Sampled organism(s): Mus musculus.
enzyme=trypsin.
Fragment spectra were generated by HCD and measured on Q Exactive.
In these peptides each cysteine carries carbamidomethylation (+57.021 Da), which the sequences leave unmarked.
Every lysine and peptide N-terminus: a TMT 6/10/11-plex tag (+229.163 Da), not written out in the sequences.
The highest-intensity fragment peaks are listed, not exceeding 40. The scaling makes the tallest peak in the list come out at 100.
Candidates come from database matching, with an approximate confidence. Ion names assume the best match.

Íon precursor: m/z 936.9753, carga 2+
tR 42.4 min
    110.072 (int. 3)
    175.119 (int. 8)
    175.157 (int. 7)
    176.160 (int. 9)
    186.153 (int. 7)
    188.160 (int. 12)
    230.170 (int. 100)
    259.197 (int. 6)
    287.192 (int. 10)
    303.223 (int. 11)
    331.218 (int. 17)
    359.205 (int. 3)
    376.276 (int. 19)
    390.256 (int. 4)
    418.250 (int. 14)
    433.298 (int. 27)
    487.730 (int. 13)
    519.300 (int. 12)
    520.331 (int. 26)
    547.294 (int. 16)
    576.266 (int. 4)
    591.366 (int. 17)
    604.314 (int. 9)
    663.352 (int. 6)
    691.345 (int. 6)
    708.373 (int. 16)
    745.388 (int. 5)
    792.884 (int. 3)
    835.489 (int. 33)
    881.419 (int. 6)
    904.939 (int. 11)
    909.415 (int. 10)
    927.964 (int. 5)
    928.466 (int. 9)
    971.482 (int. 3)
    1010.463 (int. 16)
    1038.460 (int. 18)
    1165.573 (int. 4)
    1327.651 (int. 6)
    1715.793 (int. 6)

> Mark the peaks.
[(230.170, "whole tag"), (835.489, "y(6)"), (433.298, "y(2)"), (520.331, "y(3)"), (376.276, "y(1)"), (1038.460, "b(7)"), (591.366, "y(4)"), (331.218, "b(1)"), (1010.463, "a(7)"), (547.294, "b(3)"), (418.250, "b(2)"), (519.300, "a(3)"), (303.223, "a(1)"), (909.415, "b(6)"), (604.314, "b(4)"), (928.466, "p-NH3^2"), (663.352, "a(5)"), (691.345, "b(5)"), (881.419, "a(6)"), (927.964, "p-H2O^2"), (390.256, "a(2)"), (1165.573, "y(8)-NH3")]

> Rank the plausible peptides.
TSEGSW(diox)EPFASGK (90%)

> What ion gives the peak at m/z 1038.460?
Peak m/z 1038.460 -> b(7): the first 7 residues (TSEGSWE), charge 1+.

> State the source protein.
Transthyretin (Ttr, P07309), residues 56 to 68.